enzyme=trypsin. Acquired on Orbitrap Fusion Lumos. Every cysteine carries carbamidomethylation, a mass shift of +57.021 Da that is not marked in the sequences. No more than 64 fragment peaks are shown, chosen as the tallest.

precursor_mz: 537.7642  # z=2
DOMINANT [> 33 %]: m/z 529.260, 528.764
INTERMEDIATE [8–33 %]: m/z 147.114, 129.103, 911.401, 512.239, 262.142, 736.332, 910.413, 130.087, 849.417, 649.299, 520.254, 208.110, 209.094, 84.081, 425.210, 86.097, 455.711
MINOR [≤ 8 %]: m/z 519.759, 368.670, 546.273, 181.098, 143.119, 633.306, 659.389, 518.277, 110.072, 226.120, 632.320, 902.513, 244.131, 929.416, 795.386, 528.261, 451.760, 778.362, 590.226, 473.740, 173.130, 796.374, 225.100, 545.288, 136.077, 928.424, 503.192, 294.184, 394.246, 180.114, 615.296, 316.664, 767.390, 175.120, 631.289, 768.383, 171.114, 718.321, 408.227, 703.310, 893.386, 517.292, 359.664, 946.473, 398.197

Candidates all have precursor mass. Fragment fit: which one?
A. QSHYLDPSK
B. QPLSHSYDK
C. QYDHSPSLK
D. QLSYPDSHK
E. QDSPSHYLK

B

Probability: 0.99
Explained peaks:
84.081,Imm-K-NH3
86.097,Imm-L/I
110.072,Imm-H
129.103,y1-H2O
130.087,y1-NH3
136.077,Imm-Y
147.114,y1
208.110,b2-H2O
209.094,b2-NH3
225.100,int(SH)
226.120,b2
244.131,y2-H2O
262.142,y2
316.664,b6-H2O^2+
359.664,y6-H2O^2+
368.670,y6^2+
398.197,b7-H2O^2+
408.227,b4-H2O
425.210,y3
455.711,b8-H2O^2+
473.740,y8^2+
503.192,int(HSYD)
512.239,y4
528.764,precursor-H2O^2+
529.260,precursor-NH3^2+
545.288,b5-H2O
546.273,b5-NH3
631.289,y5-H2O
632.320,b6-H2O
633.306,b6-NH3
649.299,y5
718.321,y6-H2O
736.332,y6
795.386,b7-H2O
796.374,b7-NH3
849.417,y7
910.413,b8-H2O
911.401,b8-NH3
928.424,b8
946.473,y8